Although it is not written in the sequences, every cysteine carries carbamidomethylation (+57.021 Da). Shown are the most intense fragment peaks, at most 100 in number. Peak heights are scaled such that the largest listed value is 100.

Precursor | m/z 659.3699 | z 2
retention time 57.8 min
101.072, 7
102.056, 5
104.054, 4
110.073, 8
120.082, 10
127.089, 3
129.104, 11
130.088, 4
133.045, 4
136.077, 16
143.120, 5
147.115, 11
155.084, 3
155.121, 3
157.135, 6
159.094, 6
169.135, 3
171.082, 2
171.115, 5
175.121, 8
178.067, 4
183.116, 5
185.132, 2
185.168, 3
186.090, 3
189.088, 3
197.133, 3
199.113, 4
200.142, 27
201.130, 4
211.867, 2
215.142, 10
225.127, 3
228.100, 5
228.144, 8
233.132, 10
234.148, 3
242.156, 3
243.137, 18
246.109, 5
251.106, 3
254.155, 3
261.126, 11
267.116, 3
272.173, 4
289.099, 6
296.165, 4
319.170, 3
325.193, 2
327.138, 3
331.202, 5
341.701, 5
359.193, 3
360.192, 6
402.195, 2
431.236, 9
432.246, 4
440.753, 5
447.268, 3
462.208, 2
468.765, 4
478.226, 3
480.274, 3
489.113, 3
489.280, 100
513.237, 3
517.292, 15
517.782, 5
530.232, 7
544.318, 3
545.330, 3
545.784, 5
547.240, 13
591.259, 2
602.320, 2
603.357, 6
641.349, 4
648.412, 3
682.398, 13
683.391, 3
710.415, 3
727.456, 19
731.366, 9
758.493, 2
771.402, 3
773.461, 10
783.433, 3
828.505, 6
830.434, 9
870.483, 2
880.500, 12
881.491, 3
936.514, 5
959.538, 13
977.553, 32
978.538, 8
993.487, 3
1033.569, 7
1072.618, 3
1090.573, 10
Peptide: STGIWGIGVATQK (fair)
Peaks accounted for:
mz,ion
959.538,y9
129.104,y1-H2O
147.115,y1
773.461,y8
101.072,imm Q
159.094,imm W
603.357,y6
331.202,a4
246.109,b3
228.100,b3-H2O
130.088,y1-NH3
480.274,y9(2+)
359.193,b4
189.088,b2
447.268,y4
1072.618,y10

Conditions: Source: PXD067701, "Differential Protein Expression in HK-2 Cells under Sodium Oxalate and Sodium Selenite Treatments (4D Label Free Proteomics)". The sample was prepared from Homo sapiens. The sample: strain: HK-2; material: cells; treatment: sodium oxalate. Enzymatic digestion was performed using trypsin. The instrument in this experiment was Q Exactive; ions were fragmented by HCD.